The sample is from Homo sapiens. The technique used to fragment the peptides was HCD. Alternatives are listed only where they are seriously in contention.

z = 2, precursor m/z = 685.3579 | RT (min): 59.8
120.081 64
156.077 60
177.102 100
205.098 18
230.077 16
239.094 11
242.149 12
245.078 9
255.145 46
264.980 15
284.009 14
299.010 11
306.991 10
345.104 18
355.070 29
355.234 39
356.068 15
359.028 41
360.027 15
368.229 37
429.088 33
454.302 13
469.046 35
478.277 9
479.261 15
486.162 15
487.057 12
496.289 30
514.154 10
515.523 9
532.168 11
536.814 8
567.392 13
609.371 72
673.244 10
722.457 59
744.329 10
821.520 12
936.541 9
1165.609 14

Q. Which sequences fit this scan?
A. {"GFNDDVLLQIVH": 0.99}

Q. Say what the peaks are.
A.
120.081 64 immonium F
156.077 60 y1
177.102 100 a2
205.098 18 b2
230.077 16 internal ND
239.094 11 ?
242.149 12 internal LQ
245.078 9 ?
255.145 46 y2
264.980 15 ?
284.009 14 ?
299.010 11 ?
306.991 10 ?
345.104 18 internal NDD
355.070 29 ?
355.234 39 internal LLQ
356.068 15 ?
359.028 41 ?
360.027 15 ?
368.229 37 y3
429.088 33 ?
454.302 13 internal VLLQ
469.046 35 ?
478.277 9 y4-18
479.261 15 y4-17
486.162 15 ?
487.057 12 ?
496.289 30 y4
514.154 10 ?
515.523 9 ?
532.168 11 b5-17
536.814 8 ?
567.392 13 ?
609.371 72 y5
673.244 10 ?
722.457 59 y6
744.329 10 ?
821.520 12 y7
936.541 9 ?
1165.609 14 ?

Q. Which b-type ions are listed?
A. b2.

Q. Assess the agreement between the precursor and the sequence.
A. Referenced to the computed m/z of 685.3592, the error is -1.8 ppm.